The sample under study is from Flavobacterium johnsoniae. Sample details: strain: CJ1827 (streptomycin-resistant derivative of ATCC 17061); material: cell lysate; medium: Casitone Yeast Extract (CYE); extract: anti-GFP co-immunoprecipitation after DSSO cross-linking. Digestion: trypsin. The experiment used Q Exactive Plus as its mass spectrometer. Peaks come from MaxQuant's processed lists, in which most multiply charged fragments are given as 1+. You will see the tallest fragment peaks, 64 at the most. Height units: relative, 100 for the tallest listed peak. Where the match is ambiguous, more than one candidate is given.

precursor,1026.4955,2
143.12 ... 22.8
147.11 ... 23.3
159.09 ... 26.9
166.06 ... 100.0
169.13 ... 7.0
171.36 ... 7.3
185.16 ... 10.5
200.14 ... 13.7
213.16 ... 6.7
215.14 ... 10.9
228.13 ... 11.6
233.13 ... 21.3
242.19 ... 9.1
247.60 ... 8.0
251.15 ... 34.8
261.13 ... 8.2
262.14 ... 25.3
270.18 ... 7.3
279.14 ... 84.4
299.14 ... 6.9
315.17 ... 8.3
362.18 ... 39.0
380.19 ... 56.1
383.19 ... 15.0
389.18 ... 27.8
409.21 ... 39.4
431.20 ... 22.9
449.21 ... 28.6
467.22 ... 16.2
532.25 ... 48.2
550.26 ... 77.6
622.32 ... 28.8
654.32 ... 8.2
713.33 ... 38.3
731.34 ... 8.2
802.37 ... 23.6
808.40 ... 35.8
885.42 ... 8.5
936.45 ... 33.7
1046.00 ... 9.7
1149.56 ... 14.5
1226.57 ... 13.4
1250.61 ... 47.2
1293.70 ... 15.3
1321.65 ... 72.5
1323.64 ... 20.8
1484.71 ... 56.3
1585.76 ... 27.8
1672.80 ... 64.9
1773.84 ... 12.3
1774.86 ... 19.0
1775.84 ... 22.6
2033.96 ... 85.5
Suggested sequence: (fo)-HLTSTYATNVQWNVFDK
Est. probability: 0.90
Share of listed intensity explained: 71%
Source protein: TonB-dependent Receptor Plug Domain (SAMN05444388_10978, A0A1M5S0F2)
Protein positions: 546-562
Measured neutral mass: 2050.976 Da
Order not shown by the fragments: N9-V10, N13-V14
Peak identities:
147.11 → y(1)
159.09 → imm W
166.06 → b(1)
200.14 → int VQ-CO
215.14 → int LT
228.13 → int VQ
251.15 → a(2)
262.14 → y(2)
279.14 → b(2)
362.18 → b(3)-H2O
380.19 → b(3)
409.21 → y(3)
449.21 → b(4)-H2O
467.22 → b(4)
550.26 → b(5)-H2O
622.32 → y(5)
713.33 → b(6)-H2O
731.34 → b(6)
802.37 → b(7)
808.40 → y(6)
936.45 → y(7)
1149.56 → y(9)
1226.57 → b(11)-H2O
1250.61 → y(10)
1321.65 → y(11)
1484.71 → y(12)
1585.76 → y(13)
1672.80 → y(14)
1773.84 → y(15)